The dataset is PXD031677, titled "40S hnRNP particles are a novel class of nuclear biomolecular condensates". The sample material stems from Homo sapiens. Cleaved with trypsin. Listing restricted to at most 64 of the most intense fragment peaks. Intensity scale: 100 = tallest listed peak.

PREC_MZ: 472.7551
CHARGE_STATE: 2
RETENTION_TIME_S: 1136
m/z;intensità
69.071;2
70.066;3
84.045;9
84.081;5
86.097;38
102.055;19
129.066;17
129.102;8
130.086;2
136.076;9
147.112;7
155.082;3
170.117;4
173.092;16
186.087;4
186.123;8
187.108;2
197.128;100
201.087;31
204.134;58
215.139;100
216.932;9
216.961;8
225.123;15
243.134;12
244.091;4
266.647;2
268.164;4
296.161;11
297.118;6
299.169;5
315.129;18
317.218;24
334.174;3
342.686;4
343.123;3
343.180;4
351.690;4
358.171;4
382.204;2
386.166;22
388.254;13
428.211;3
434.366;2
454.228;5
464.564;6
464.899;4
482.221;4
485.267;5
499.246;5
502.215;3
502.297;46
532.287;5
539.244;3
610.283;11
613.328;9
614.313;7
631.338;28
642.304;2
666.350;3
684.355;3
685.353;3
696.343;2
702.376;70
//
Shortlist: {"EIAENALGK": 0.99}
Mods: none; Mass error: -1.9 ppm; Explained intensity: 74%; Bond coverage: 7 of 8; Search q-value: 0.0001; Protein match: Heterogeneous nuclear ribonucleoprotein H3 (HNRNPH3, P31942); Position in protein: 68-76; Taxon: Homo sapiens; Observed mass: 943.496 Da; Residues the ladder does not order: E1-I2
Labelled peaks:
y1 +K	147.112
y2 +G	204.134
y3 +L	317.218
y4 +A	388.254
y5 +N	502.297
y6 +E	631.338
y7 +A	702.376
y7++	351.690
b2 +EI	243.134
y1-H2O	129.102
y1-NH3	130.086
y2-H2O	186.123
y2-NH3	187.108
y5-NH3	485.267
y6-H2O	613.328
y6-NH3	614.313
y7-NH3	685.353
y7-H2O++	342.686
y7-NH3++	343.180
b2-H2O	225.123
b3-H2O	296.161
b5-H2O	539.244
b6-H2O	610.283
a1	102.055
a2	215.139
AE-CO internal	173.092
NA internal	186.087
AE internal	201.087
EN internal	244.091
AEN-H2O internal	297.118
NAL internal	299.169
AEN internal	315.129
AENA internal	386.166
IAEN internal	428.211
immonium E-H2O	84.045
immonium K-NH3	84.081
immonium L/I	86.097